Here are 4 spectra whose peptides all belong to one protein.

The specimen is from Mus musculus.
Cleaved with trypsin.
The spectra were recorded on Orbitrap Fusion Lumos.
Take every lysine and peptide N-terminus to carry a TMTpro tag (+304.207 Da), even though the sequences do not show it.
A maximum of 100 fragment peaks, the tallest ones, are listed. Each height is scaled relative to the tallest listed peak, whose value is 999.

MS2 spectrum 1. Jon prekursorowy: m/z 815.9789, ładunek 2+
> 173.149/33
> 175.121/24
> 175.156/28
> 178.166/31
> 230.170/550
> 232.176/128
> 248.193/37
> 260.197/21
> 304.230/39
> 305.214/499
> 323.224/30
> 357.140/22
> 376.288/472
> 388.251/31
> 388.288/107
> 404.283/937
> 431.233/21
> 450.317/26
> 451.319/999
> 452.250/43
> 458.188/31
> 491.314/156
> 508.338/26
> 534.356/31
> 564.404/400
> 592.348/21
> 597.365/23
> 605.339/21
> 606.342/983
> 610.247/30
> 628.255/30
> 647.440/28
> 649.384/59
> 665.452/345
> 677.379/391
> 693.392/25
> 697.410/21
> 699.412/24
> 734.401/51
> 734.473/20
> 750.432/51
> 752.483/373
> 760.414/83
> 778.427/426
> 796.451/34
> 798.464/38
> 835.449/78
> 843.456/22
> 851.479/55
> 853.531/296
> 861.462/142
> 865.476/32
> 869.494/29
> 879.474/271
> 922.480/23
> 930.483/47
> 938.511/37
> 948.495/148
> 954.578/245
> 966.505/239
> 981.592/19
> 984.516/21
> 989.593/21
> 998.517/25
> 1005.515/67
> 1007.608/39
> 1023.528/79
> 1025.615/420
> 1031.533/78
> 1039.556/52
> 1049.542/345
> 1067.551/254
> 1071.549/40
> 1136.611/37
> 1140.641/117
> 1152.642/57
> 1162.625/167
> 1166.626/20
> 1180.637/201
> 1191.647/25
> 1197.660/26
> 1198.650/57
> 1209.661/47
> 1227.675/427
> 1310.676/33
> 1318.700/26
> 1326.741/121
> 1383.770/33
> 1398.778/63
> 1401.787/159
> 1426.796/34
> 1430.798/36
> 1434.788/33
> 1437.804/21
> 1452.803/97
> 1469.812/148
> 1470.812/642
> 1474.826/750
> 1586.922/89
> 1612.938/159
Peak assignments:
- 451.32: y1 +K
- 564.40: y2 +L
- 665.45: y3 +T
- 752.48: y4 +S
- 853.53: y5 +T
- 954.58: y6 +T
- 1025.62: y7 +A
- 1140.64: y8 +D
- 1227.68: y9 +S
- 404.28: b1 +V
- 491.31: b2 +S
- 606.34: b3 +D
- 677.38: b4 +A
- 778.43: b5 +T
- 879.47: b6 +T
- 966.51: b7 +S
- 1067.55: b8 +T
- 1180.64: b9 +L
- 647.44: y3-H2O
- 734.47: y4-H2O
- 1007.61: y7-H2O
- 1209.66: y9-H2O
- 605.34: y9-H2O^2+
- 760.41: b5-H2O
- 861.46: b6-H2O
- 948.50: b7-H2O
- 1049.54: b8-H2O
- 1162.63: b9-H2O
- 376.29: a1
- 649.38: a4
- 750.43: a5
- 851.48: a6
- 938.51: a7
- 1039.56: a8
- 1152.64: a9
- 305.21: whole tag
Interpretation: VSDATTSTLK
ID confidence: 0.99

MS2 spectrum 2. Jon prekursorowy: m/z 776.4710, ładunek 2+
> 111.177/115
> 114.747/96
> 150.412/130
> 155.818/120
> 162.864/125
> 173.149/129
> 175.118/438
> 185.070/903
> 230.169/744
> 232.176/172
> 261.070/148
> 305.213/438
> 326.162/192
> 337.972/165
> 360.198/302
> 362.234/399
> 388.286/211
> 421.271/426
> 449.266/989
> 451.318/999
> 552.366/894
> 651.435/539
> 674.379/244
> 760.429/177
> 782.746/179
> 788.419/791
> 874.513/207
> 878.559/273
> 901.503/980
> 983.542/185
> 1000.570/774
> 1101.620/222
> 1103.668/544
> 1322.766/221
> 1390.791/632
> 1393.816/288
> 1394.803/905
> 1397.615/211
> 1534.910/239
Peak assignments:
- 451.32: y1 +K
- 552.37: y2 +T
- 651.44: y3 +V
- 878.56: y5 +NL
- 1103.67: y7 +PQ
- 362.23: b1 +G
- 449.27: b2 +S
- 674.38: b4 +PQ
- 788.42: b5 +N
- 901.50: b6 +L
- 1000.57: b7 +V
- 1101.62: b8 +T
- 983.54: b7-NH3
- 421.27: a2
- 760.43: a5
- 305.21: whole tag
Interpretation: GSPQNLVTK
ID confidence: 0.99

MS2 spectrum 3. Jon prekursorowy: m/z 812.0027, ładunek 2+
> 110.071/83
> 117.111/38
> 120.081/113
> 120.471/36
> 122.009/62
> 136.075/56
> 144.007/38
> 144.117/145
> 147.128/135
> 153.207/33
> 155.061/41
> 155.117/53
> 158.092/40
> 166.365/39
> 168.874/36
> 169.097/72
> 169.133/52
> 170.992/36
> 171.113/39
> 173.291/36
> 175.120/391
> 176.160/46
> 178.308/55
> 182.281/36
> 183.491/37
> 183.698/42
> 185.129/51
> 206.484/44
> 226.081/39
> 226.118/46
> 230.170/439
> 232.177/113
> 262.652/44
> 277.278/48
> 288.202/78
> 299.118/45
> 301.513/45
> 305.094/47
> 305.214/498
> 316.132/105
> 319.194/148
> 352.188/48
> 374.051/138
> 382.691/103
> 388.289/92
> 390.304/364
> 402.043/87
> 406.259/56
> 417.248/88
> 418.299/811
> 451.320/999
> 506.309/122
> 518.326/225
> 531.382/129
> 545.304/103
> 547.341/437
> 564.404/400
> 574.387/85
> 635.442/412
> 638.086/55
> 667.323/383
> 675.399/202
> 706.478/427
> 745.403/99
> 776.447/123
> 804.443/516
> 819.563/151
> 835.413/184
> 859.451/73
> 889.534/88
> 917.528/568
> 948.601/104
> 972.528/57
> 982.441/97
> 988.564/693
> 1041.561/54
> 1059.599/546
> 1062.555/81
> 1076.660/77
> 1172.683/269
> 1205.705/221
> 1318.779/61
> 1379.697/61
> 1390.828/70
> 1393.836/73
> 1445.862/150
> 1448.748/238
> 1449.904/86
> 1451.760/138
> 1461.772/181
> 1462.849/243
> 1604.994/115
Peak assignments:
- 451.32: y1 +K
- 564.40: y2 +I
- 635.44: y3 +A
- 706.48: y4 +A
- 819.56: y5 +L
- 948.60: y6 +E
- 1076.66: y7 +Q
- 1205.71: y8 +E
- 418.30: b1 +I
- 547.34: b2 +E
- 675.40: b3 +Q
- 804.44: b4 +E
- 917.53: b5 +L
- 988.56: b6 +A
- 1059.60: b7 +A
- 1172.68: b8 +I
- 390.30: a1
- 776.45: a4
- 889.53: a5
- 185.13: internal LA
- 305.21: whole tag
Interpretation: IEQELAAIK
ID confidence: 0.99

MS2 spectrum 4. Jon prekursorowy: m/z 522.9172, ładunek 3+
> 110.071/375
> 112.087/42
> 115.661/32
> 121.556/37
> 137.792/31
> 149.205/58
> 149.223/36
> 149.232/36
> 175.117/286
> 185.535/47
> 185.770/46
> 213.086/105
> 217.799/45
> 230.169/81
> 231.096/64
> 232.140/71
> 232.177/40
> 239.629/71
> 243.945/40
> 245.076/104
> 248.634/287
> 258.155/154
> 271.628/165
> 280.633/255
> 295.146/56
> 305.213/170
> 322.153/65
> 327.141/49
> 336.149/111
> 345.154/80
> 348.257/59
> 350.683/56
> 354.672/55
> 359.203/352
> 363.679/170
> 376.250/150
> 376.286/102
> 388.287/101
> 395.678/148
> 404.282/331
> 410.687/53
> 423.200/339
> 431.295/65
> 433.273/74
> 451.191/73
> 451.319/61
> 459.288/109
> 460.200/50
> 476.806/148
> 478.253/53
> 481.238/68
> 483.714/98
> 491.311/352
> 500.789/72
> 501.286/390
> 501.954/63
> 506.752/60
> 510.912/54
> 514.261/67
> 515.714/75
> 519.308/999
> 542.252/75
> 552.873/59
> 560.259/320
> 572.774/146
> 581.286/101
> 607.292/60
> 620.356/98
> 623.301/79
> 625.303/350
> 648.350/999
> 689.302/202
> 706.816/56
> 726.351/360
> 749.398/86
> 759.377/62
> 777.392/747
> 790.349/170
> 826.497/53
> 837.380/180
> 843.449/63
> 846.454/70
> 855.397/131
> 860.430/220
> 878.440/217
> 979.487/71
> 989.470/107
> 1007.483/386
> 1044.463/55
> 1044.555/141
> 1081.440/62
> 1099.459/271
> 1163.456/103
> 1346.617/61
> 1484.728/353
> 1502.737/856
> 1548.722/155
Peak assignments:
- 175.12: y1 +R
- 322.15: y2 +M[Oxidation]
- 423.20: y3 +T
- 560.26: y4 +H
- 280.63: y4^2+
- 689.30: y5 +E
- 345.15: y5^2+
- 790.35: y6 +T
- 395.68: y6^2+
- 460.20: y7^2+ +E
- 1163.46: y9 +DE
- 404.28: b1 +V
- 519.31: b2 +D
- 648.35: b3 +E
- 777.39: b4 +E
- 878.44: b5 +T
- 1007.48: b6 +E
- 572.77: b7^2+ +H
- 623.30: b8^2+ +T
- 258.16: y2-CH4SO
- 359.20: y3-CH4SO
- 542.25: y4-H2O
- 248.63: y4-CH4SO^2+
- 271.63: y4-H2O^2+
- 625.30: y5-CH4SO
- 336.15: y5-H2O^2+
- 726.35: y6-CH4SO
- 363.68: y6-CH4SO^2+
- 855.40: y7-CH4SO
- 451.19: y7-H2O^2+
- 515.71: y8-H2O^2+
- 1099.46: y9-CH4SO
- 759.38: b4-H2O
- 860.43: b5-H2O
- 989.47: b6-H2O
- 376.29: a1
- 491.31: a2
- 620.36: a3
- 749.40: a4
- 979.49: a6
- 213.09: internal ET-H2O
- 231.10: internal ET
- 245.08: internal DE
- 110.07: imm(H)
- 112.09: imm(R-NH3)
- 305.21: whole tag
Interpretation: VDEETEHTM[Oxidation]R
ID confidence: 0.99

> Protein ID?
Collagen alpha-1(XII) chain (Col12a1, Q60847).